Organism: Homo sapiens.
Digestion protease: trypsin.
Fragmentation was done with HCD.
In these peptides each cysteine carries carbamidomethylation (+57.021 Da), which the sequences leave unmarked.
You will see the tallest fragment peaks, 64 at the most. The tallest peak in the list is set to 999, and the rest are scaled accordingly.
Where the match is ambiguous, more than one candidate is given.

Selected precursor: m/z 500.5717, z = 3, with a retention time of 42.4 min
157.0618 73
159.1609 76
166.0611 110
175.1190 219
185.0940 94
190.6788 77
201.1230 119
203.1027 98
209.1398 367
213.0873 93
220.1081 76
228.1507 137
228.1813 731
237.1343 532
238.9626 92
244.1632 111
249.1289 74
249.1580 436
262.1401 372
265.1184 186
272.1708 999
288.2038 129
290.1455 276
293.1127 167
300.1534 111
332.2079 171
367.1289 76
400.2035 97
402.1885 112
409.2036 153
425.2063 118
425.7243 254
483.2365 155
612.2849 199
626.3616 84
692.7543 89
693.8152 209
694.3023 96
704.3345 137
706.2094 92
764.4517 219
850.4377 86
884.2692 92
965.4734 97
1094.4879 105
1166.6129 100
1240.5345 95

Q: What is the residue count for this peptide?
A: Peptide length = 12 residues.

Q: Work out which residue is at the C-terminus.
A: Lysine, i.e. K.

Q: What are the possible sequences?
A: IYEEN[Deamidated]DRAVFDK
ID confidence: near certain

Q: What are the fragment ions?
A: a2 249.1580, y2 262.1401, y3 409.2036, y7^2 425.7243, y8^2 483.2365, y10^2 612.2849, y11^2 693.8152, y7 850.4377, y8 965.4734

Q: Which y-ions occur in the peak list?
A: y2, y3, y7, y8, y10 and y11.